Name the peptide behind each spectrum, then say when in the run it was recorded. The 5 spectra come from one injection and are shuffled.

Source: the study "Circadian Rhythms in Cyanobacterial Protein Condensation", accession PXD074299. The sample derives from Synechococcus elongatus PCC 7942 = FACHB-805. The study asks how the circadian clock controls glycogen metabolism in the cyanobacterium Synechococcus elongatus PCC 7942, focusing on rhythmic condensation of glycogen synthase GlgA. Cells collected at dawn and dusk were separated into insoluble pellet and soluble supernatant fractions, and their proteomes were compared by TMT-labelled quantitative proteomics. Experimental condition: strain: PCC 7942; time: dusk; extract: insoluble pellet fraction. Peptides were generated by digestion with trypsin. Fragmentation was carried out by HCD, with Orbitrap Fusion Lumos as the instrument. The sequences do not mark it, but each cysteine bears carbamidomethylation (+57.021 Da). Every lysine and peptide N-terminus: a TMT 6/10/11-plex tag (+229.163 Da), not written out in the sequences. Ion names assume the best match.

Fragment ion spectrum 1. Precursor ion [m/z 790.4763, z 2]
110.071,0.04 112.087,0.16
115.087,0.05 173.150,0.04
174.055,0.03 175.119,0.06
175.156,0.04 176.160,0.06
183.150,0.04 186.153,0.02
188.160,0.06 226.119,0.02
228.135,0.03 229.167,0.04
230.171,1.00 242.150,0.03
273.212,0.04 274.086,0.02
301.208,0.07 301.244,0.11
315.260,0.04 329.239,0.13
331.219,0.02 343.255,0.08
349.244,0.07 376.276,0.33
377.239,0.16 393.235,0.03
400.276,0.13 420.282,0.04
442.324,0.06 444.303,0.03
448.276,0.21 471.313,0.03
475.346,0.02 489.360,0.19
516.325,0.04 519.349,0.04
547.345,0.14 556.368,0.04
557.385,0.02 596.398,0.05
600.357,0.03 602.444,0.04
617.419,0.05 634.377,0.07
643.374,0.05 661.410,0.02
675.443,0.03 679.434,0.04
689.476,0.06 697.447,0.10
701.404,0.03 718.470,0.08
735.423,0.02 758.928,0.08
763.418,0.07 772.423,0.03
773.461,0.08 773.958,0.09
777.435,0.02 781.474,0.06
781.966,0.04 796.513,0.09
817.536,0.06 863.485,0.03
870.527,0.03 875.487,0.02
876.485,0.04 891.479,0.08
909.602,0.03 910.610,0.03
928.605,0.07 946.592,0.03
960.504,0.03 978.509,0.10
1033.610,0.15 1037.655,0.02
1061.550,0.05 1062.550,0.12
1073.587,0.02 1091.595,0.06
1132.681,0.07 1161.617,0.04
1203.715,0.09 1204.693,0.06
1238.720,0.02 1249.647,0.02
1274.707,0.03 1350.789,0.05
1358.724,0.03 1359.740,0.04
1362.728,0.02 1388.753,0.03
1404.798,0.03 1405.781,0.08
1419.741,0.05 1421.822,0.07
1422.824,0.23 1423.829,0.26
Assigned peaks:
- 376.276: y1 +K
- 489.360: y2 +L
- 602.444: y3 +L
- 689.476: y4 +S
- 817.536: y5 +Q
- 1033.610: y7 +SE
- 1132.681: y8 +V
- 1203.715: y9 +A
- 377.239: b1 +F
- 448.276: b2 +A
- 547.345: b3 +V
- 634.377: b4 +S
- 763.418: b5 +E
- 891.479: b6 +Q
- 978.509: b7 +S
- 1091.595: b8 +L
- 960.504: b7-H2O
- 1073.587: b8-H2O
- 349.244: a1
- 420.282: a2
- 519.349: a3
- 735.423: a5
- 863.485: a6
- 781.474: precursor-H2O^2
- 781.966: precursor-NH3^2
- 230.171: intact tag
Sequence: FAVSEQSLLK
Posterior probability: 0.99
Recorded at 77.2 min

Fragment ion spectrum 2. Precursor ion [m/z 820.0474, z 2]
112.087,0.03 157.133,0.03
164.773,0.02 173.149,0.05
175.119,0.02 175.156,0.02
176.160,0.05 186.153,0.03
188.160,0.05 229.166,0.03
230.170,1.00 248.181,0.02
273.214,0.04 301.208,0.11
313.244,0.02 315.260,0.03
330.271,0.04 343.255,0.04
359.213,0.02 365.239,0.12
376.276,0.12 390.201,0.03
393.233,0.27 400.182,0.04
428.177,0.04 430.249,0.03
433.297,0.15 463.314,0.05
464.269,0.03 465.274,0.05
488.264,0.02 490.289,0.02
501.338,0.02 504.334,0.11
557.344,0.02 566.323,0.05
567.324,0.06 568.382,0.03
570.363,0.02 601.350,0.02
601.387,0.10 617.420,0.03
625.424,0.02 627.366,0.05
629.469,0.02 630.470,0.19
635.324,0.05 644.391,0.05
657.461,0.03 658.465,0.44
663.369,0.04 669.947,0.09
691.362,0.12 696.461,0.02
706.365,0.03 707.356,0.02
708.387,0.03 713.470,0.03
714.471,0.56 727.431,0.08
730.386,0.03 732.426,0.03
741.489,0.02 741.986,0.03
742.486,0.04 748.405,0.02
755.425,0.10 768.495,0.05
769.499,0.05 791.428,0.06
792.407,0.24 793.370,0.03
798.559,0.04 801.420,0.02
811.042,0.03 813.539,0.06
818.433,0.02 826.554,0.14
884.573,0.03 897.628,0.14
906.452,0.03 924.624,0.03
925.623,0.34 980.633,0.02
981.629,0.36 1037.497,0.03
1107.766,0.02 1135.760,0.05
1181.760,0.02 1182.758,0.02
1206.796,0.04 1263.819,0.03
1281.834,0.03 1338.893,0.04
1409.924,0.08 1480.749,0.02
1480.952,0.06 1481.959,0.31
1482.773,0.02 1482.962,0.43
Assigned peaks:
- 376.276: y1 +K
- 433.297: y2 +G
- 504.334: y3 +A
- 617.420: y4 +L
- 714.471: y5 +P
- 813.539: y6 +V
- 884.573: y7 +A
- 981.629: y8 +P
- 1338.893: y9 +K
- 669.947: y9^2
- 301.208: b1 +A
- 658.465: b2 +K
- 826.554: b4 +PA
- 925.623: b5 +V
- 463.314: b5^2
- 1135.760: b7 +PL
- 568.382: b7^2
- 1206.796: b8 +A
- 1263.819: b9 +G
- 273.214: a1
- 630.470: a2
- 798.559: a4
- 897.628: a5
- 1107.766: a7
- 811.042: precursor-H2O^2
- 625.424: internal KPAV
- 230.170: intact tag
Sequence: AKPAVPLAGK
Posterior probability: 0.99
Recorded at 62.3 min

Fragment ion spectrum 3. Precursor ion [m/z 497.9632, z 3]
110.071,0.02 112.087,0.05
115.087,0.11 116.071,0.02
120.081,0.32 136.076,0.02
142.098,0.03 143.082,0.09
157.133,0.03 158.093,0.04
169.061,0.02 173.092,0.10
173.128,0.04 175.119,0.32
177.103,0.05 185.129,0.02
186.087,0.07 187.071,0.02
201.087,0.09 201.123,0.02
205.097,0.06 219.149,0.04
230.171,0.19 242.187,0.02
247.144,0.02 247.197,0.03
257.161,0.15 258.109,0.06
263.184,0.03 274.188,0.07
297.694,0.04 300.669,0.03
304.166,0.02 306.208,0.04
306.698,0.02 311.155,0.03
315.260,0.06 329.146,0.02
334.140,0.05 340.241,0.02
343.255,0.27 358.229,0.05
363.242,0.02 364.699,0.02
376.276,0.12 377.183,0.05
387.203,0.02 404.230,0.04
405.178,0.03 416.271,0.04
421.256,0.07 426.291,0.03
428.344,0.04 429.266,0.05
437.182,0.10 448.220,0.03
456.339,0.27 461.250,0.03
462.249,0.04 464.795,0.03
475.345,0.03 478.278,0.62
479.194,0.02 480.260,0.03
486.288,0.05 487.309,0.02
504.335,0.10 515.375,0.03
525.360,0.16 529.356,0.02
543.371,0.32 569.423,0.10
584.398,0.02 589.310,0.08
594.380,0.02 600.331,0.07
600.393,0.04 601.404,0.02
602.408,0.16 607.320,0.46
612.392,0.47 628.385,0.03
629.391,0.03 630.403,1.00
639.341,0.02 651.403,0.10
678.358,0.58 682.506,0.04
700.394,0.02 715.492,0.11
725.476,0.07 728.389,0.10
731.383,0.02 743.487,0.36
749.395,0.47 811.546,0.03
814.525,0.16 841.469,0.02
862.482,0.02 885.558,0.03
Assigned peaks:
- 175.119: y1 +R
- 274.188: y2 +V
- 421.256: y3 +F
- 478.278: y4 +G
- 607.320: y5 +E
- 304.166: y5^2
- 678.358: y6 +A
- 749.395: y7 +A
- 862.482: y8 +L
- 343.255: b1 +L
- 456.339: b2 +L
- 543.371: b3 +S
- 630.403: b4 +S
- 743.487: b5 +L
- 814.525: b6 +A
- 885.558: b7 +A
- 158.093: y1-NH3
- 257.161: y2-NH3
- 404.230: y3-NH3
- 461.250: y4-NH3
- 589.310: y5-H2O
- 731.383: y7-H2O
- 525.360: b3-H2O
- 612.392: b4-H2O
- 725.476: b5-H2O
- 315.260: a1
- 428.344: a2
- 515.375: a3
- 602.408: a4
- 715.492: a5
- 115.087: internal AA-CO
- 143.082: internal AA
- 157.133: internal LA-CO
- 169.061: internal EG-H2O
- 173.092: internal AE-CO
- 173.128: internal LS-CO
- 177.103: internal GF-CO
- 185.129: internal LA
- 187.071: internal EG
- 201.087: internal AE
- 201.123: internal LS
- 205.097: internal GF
- 219.149: internal FV-CO
- 247.144: internal FV
- 258.109: internal AEG
- 329.146: internal AAEG
- 334.140: internal EGF
- 405.178: internal AEGF
- 112.087: imm. R-NH3
- 120.081: imm. F
- 230.171: intact tag
Sequence: LLSSLAAEGFVR
Posterior probability: 0.99
Recorded at 87.5 min

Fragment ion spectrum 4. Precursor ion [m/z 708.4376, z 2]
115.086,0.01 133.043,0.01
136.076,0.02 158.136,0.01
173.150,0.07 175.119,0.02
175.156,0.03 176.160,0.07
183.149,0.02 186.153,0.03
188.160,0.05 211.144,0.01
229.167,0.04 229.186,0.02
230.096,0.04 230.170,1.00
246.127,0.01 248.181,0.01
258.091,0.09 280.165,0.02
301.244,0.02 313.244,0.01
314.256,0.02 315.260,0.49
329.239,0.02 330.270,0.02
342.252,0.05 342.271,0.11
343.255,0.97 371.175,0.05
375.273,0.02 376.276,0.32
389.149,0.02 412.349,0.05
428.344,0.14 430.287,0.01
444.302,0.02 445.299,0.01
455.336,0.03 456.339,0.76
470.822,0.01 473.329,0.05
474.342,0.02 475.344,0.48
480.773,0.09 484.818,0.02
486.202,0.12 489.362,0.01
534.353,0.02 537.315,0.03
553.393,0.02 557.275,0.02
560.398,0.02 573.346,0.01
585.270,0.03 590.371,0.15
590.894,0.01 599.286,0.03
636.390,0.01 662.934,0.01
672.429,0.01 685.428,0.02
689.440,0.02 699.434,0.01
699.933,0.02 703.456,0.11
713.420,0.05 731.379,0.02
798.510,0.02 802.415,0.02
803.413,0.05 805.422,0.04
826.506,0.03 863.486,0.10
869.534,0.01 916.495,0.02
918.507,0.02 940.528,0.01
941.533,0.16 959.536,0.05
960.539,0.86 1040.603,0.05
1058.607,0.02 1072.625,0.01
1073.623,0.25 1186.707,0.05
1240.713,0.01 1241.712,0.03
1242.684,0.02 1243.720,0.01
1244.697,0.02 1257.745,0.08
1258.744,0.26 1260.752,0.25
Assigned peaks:
- 376.276: y1 +K
- 475.344: y2 +V
- 590.371: y3 +D
- 703.456: y4 +L
- 863.486: y5 +C
- 960.539: y6 +P
- 480.773: y6^2
- 1073.623: y7 +L
- 537.315: y7^2
- 343.255: b1 +I
- 456.339: b2 +L
- 553.393: b3 +P
- 713.420: b4 +C
- 826.506: b5 +L
- 941.533: b6 +D
- 1040.603: b7 +V
- 573.346: y3-NH3
- 315.260: a1
- 428.344: a2
- 685.428: a4
- 798.510: a5
- 699.434: precursor-H2O^2
- 183.149: internal LP-CO
- 211.144: internal LP
- 230.096: internal PC-CO
- 258.091: internal PC
- 371.175: internal LPC
- 389.149: internal CLD
- 486.202: internal PCLD
- 585.270: internal PCLDV
- 133.043: imm. C(cam)
- 230.170: intact tag
Sequence: ILPCLDVK
Posterior probability: 0.99
Recorded at 80.0 min

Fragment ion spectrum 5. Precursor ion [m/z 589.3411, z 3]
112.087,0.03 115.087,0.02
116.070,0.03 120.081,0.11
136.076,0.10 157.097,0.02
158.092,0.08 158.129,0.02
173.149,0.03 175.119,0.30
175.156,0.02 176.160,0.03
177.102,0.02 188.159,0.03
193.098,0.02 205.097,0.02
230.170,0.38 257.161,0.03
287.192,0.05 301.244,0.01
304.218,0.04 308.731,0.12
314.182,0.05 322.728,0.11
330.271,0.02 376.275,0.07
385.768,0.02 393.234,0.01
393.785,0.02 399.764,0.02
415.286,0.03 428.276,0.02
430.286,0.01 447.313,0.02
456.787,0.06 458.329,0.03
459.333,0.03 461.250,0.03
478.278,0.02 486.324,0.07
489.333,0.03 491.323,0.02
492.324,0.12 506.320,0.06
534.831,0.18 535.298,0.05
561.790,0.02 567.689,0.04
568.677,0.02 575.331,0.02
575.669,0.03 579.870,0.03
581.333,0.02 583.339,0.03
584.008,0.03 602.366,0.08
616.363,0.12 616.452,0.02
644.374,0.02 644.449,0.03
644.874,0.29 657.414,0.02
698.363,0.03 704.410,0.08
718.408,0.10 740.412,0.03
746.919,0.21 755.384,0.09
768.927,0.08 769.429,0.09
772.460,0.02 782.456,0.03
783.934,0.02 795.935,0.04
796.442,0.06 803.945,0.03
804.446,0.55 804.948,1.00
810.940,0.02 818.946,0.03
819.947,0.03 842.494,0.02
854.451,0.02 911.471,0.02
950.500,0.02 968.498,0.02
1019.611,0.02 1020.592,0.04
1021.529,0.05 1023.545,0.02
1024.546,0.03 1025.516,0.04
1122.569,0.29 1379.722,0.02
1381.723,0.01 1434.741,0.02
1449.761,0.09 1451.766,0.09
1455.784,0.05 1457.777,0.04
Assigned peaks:
- 175.119: y1 +R
- 478.278: y4 +FGV
- 535.298: y5 +G
- 698.363: y6 +Y
- 755.384: y7 +G
- 854.451: y8 +V
- 911.471: y9 +G
- 968.498: y10 +G
- 1025.516: y11 +G
- 1122.569: y12 +P
- 561.790: y12^2
- 740.412: y13^2 +K
- 287.192: b1 +G
- 644.449: b2 +K
- 322.728: b2^2
- 399.764: b4^2 +PG
- 428.276: b5^2 +G
- 456.787: b6^2 +G
- 506.320: b7^2 +V
- 534.831: b8^2 +G
- 616.363: b9^2 +Y
- 644.874: b10^2 +G
- 718.408: b11^2 +F
- 746.919: b12^2 +G
- 158.092: y1-NH3
- 257.161: y2-NH3
- 314.182: y3-NH3
- 461.250: y4-NH3
- 616.452: a2
- 583.339: precursor-H2O^3
- 112.087: imm. R-NH3
- 120.081: imm. F
- 136.076: imm. Y
- 230.170: intact tag
Sequence: GKPGGGVGYGFGVR
Posterior probability: 0.99
Recorded at 63.6 min